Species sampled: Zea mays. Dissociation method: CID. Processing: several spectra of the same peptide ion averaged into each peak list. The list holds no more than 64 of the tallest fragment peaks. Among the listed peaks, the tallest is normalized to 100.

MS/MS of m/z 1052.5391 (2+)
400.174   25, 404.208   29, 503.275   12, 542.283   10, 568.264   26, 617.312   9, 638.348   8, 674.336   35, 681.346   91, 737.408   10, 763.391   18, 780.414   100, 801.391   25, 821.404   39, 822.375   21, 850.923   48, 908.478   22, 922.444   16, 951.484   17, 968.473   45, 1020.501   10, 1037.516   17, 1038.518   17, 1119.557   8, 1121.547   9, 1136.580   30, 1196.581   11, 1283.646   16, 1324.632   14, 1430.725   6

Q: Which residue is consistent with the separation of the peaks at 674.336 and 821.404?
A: The gap amounts to 147.068; the matching residue is phenylalanine (F) at residue mass 147.068.

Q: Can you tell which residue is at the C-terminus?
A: The residue is asparagine (N).

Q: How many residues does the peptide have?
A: A total of 20 residues.

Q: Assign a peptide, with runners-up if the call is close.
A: {"ANVDPALVQEVFFGNVLSAN": "99%"}

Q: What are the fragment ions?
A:
y4 404.208
y5 503.275
y6 617.312
y7 674.336
y8 821.404
y9 968.473
y11 1196.581
y12 1324.632
b4 400.174
b6 568.264
b7 681.346
b8 780.414
b9 908.478
b10 1037.516
b11 1136.580
b12 1283.646
b13 1430.725
b8-NH3 763.391
b11-NH3 1119.557
PALVQE internal 638.348
b10 iso1 1038.518

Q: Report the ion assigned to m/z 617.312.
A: Ion y6 is the peak at m/z 617.312: the last 6 residues (NVLSAN), charge 1+.